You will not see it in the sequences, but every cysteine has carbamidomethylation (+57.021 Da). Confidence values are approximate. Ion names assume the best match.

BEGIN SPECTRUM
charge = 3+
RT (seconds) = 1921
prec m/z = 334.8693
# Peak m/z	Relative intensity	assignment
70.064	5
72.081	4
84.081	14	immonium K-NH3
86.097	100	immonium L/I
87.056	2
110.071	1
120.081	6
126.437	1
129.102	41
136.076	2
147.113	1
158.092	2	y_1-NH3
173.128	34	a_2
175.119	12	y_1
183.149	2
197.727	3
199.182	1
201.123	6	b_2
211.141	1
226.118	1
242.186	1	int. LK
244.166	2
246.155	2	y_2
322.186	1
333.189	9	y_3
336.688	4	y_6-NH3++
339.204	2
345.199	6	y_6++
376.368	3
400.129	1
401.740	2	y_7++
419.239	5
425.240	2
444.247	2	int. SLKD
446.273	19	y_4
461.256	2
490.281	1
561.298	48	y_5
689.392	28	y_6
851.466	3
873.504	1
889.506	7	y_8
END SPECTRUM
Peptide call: ISLKDLSAR
Estimated probability: 99%
Modified residues: none
Chemical formula: C43H79N13O14
Theoretical neutral mass: 1001.5869 Da
Error: -0.9 ppm
From protein: Eukaryotic translation initiation factor 3 subunit E (INT6, A0A8S9A3I4)
Position in protein: 370-378
Species: Sordaria macrospora
Observed mass: 1001.586 Da
Order not shown by the fragments: none

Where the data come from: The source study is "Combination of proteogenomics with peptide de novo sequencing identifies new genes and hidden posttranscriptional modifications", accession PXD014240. Source species: Sordaria macrospora. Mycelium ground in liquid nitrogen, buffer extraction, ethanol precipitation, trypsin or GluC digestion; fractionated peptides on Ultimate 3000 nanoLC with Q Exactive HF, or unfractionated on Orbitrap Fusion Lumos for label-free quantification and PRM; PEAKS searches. Experimental condition: strain: R19027 (wild type); genotype: wild type; genome: PRJNA391581; material: mycelium; time: 7 days; medium: BMM liquid medium; method: trypsin digestion, pH 8. Proteins were proteolysed with trypsin.